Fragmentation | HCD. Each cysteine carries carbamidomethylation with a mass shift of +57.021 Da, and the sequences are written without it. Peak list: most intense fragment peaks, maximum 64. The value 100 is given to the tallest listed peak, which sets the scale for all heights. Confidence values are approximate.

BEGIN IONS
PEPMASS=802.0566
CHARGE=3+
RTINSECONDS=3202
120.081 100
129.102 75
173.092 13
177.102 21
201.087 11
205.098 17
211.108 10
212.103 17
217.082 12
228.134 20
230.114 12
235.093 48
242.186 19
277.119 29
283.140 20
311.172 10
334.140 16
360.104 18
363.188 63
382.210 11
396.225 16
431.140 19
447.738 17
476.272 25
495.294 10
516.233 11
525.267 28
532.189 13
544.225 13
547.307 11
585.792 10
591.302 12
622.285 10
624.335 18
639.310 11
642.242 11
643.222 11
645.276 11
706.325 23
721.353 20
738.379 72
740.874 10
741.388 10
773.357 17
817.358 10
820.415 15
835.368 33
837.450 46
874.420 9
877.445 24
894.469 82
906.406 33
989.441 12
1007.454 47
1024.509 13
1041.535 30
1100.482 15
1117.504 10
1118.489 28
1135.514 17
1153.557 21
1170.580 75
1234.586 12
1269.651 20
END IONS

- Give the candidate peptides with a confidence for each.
  VPANLENVGFEVQTAEDDLKTD
Posterior probability: 0.95
Could also be: none

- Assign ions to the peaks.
    120.081 Imm-F
  173.092 y3-H2O 2+
  177.102 internal GF-CO
  201.087 internal AE
  205.098 internal GF
  212.103 internal QT-H2O
  217.082 y2-H2O
  228.134 internal NL
  230.114 internal QT
  235.093 y2
  242.186 internal LK
  277.119 internal FE
  283.140 internal PAN
  334.140 internal GFE
  360.104 internal EDD
  363.188 y3
  382.210 b4
  396.225 internal PANL
  431.140 internal AEDD
  476.272 y4
  495.294 b5
  525.267 internal PANLE
  591.302 y5
  624.335 b6
  639.310 internal PANLEN
  706.325 y6
  721.353 b7-NH3
  738.379 b7
  817.358 y7-H2O
  820.415 b8-NH3
  835.368 y7
  837.450 b8
  877.445 b9-NH3
  894.469 b9
  906.406 y8
  989.441 y9-H2O
  1007.454 y9
  1024.509 b10-NH3
  1041.535 b10
  1117.504 y10-H2O
  1118.489 y10-NH3
  1135.514 y10
  1153.557 b11-NH3
  1170.580 b11
  1234.586 y11
  1269.651 b12

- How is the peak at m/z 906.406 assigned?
  You are looking at y8 at m/z 906.406, which corresponds to the last 8 residues (AEDDLKTD), charge 1+.

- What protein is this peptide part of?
  Complement component C6 (C6, P13671), residues 232 to 253.

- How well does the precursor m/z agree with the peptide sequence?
  Using the theoretical m/z of 802.0553, one obtains an error of +1.6 ppm.